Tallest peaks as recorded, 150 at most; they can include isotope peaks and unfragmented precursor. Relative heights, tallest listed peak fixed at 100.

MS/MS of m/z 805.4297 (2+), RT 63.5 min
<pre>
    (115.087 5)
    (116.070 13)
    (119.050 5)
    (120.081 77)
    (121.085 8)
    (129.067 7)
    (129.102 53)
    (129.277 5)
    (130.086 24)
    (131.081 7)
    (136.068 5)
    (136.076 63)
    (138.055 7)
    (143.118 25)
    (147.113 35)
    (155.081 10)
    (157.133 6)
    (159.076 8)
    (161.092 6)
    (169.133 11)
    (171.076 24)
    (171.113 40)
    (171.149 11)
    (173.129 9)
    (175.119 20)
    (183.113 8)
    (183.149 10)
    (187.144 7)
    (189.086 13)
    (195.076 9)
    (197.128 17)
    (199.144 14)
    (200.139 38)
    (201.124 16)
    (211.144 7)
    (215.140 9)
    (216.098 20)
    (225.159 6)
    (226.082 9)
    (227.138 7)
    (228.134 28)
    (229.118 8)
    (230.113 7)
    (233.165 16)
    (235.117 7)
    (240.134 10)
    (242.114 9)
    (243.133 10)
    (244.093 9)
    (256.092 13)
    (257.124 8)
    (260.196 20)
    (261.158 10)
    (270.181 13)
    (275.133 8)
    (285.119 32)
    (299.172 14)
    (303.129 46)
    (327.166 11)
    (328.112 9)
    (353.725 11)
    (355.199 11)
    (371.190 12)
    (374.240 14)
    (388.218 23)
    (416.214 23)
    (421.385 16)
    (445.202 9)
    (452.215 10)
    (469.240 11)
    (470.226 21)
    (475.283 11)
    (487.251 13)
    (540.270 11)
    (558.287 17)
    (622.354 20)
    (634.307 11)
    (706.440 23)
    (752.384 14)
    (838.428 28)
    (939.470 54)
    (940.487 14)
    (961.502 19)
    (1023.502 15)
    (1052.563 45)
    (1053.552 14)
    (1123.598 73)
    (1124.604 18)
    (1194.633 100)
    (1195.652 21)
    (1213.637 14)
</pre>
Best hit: STNIAALTSEFTNLK
Posterior probability: 99%
Also possible: none
Mods: none
Elemental formula: C70H116N18O25
Theoretical neutral mass: 1608.8359 Da
Error: +5.6 ppm
Share of listed intensity explained: 58%
Cleavages seen: 12 of 14
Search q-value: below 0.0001
Residues the ladder does not order: S1-T2, S9-E10
Peak assignments:
y11 1194.633
immonium F 120.081
y10 1123.598
y8 939.470
y1-H2O 129.102
b3 303.129
y9 1052.563
internal NI-CO 200.139
y1 147.113
b3-H2O 285.119
y7 838.428
internal NI 228.134
b2-H2O 171.076
y1-NH3 130.086
b4 416.214
a4 388.218
b5-NH3 470.226
internal TN 216.098
y2 260.196
y5 622.354
y10 isotope 1124.604
internal LT-H2O 197.128
b6 558.287
internal NIA 299.172
y3 374.240
b5 487.251
b2 189.086
b6-H2O 540.270
y4 475.283
b5-H2O 469.240
internal LT 215.140
a3 275.133
immonium F isotope 121.085
internal LT-CO 187.144
a2 161.092

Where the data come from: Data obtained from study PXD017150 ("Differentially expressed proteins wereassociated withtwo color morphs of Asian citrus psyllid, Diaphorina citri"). Source species: Diaphorina citri. The study compares protein profiles of blue and non-blue (gray and yellow) color morphs of the Asian citrus psyllid, which differ in flight capacity and in how efficiently they transmit the Huanglongbing-associated bacterium. It also asks how infection with that bacterium changes the abundance of immunity-related proteins in each morph. Enzyme used for proteolysis: trypsin. The peptides were measured on Q Exactive.